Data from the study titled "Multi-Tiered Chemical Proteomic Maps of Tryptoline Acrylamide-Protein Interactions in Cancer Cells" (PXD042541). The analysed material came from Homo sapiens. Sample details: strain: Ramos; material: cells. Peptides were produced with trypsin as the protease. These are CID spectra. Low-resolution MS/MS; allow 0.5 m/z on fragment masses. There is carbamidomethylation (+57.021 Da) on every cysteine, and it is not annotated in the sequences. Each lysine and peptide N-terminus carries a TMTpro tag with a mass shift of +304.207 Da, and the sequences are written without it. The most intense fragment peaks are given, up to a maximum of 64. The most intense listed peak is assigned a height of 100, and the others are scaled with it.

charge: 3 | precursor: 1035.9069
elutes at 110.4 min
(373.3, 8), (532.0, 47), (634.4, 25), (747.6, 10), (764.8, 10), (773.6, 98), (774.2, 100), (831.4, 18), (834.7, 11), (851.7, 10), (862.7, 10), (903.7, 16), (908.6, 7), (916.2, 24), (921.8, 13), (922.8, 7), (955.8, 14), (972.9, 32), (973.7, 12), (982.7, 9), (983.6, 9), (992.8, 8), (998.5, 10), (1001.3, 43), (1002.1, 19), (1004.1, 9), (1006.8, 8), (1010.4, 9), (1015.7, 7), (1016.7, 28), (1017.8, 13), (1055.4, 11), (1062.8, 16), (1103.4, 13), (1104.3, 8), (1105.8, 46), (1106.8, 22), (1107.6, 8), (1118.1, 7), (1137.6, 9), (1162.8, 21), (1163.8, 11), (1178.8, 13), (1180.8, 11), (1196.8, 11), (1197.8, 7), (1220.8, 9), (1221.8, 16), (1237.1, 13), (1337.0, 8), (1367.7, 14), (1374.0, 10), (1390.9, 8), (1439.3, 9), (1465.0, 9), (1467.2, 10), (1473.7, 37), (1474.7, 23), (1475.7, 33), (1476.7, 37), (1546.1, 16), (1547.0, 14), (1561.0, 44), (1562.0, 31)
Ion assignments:
y3 373.3
y5 862.7
y7 1062.8
y7++ 532.0
y12 1546.1
y12++ 773.6
y13++ 831.4
y16++ 972.9
y17++ 1001.3
y22++ 1237.1
b3 634.4
b4 747.6
b5 834.7
b6 921.8
b8 1105.8
b9 1162.8
b13 1561.0
b22++ 1367.7
b6-H2O 903.7
b7-H2O 1016.7
a7 1006.8
b6 13C 922.8
b7-H2O 13C 1017.8
b8 13C 1106.8
b9 13C 1163.8
y12 13C 1547.0
b13 13C 1562.0
Leading candidate: SLELSSLAGPGEDPLSADSLGKPTR
How sure: very likely, 90%
Alternatives: none
Modifications: only the fixed ones
Calculated mass: 3104.6851 Da
Mass error: +4.4 ppm
Bonds covered: 11 of 24
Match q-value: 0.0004
Species: Homo sapiens
Neutral mass: 3104.699 Da